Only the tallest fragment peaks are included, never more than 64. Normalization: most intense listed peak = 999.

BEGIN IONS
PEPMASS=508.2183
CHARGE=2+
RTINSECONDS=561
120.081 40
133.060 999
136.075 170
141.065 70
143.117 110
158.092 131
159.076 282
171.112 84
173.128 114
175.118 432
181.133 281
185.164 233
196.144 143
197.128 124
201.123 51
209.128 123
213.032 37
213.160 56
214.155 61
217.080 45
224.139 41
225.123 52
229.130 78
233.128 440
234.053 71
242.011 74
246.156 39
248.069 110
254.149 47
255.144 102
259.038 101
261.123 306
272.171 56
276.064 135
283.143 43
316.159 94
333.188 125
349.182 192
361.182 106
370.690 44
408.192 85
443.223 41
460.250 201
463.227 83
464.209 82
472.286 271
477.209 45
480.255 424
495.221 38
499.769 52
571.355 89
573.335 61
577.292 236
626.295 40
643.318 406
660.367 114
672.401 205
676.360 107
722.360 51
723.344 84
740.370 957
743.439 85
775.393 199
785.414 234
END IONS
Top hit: DC[Carbamidomethyl]PYFSAR
Confidence in the match: 99%
Other possibilities: none close
Modifications: carbamidomethylation on C2 | Chemical formula: C44H62N12O14S | Backbone bonds with an ion: 6 of 7 | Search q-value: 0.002 | Cleavage: one end was not made by the enzyme
Marked peaks:
y1 +R 175.118
y2 +A 246.156
y3 +S 333.188
y4 +F 480.255
y5 +Y 643.318
y6 +P 740.370
y6 2+ 370.690
b2 +DC[Carbamidomethyl] 276.064
y1-NH3 158.092
y2-NH3 229.130
y3-NH3 316.159
y4-NH3 463.227
y5-NH3 626.295
y6-H2O 722.360
y6-NH3 723.344
a2 248.069
int(PYF) 408.192
int(PYFS) 495.221
F immonium 120.081
Y immonium 136.075

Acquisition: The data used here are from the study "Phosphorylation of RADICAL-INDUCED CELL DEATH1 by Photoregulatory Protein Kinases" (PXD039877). Material from Arabidopsis thaliana was analysed. Protein cleavage by trypsin. Instrument: Q Exactive HF, HCD.